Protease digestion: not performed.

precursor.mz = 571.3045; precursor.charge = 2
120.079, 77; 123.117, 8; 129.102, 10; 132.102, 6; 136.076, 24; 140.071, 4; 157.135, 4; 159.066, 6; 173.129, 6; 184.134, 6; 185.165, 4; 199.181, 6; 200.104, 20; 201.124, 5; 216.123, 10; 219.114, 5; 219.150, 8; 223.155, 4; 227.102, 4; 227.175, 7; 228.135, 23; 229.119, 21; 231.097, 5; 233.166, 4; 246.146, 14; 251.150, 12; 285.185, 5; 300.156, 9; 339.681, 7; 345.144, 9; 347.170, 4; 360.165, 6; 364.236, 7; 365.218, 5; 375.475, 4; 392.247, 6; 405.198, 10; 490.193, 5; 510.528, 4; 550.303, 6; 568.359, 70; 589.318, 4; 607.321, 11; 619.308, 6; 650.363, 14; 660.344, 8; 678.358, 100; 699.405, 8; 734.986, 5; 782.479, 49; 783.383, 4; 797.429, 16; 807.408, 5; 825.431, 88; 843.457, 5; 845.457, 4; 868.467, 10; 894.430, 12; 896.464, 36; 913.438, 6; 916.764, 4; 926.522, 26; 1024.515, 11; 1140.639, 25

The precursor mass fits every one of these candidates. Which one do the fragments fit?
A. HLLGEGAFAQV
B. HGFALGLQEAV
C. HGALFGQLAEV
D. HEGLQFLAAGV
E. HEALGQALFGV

Answer: A

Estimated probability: 0.99
Ion assignments: 246.146 (y2) | 251.150 (b2) | 364.236 (b3) | 550.303 (b5) | 607.321 (b6) | 678.358 (b7) | 339.681 (b7²⁺) | 825.431 (b8) | 896.464 (b9) | 1024.515 (b10) | 228.135 (y2-H2O) | 229.119 (y2-NH3) | 300.156 (y3-NH3) | 589.318 (b6-H2O) | 660.344 (b7-H2O) | 807.408 (b8-H2O) | 223.155 (a2) | 650.363 (a7) | 797.429 (a8) | 868.467 (a9) | 199.181 (internal LL-CO) | 200.104 (internal AQ) | 219.114 (internal AF) | 227.175 (internal LL) | 347.170 (internal FAQ) | 120.079 (Imm-F)